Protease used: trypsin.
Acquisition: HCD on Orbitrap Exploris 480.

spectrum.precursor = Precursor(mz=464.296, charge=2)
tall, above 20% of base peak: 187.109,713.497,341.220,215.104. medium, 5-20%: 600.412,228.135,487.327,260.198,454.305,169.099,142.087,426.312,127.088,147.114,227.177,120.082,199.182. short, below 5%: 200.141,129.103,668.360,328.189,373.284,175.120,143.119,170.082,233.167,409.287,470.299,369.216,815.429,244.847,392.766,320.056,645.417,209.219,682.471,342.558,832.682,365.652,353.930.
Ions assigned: y1 at 147.11, y2 at 260.20, y3 at 373.28, y4 at 487.33, y5 at 600.41, y6 at 713.50, b2 at 215.10, b3 at 328.19, y1-H2O at 129.10, y4-NH3 at 470.30, a2 at 187.11, LL-CO internal at 199.18, LN-CO internal at 200.14, LL internal at 227.18, LN internal at 228.14, LLN internal at 341.22, LLNI internal at 454.31
Top candidate: DVLLNILK
Probability: 0.99
Mods: none
Matched intensity: 81%
Bond coverage: 6 of 7
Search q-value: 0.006
Observed mass: 926.577 Da
Order not shown by the fragments: D1-V2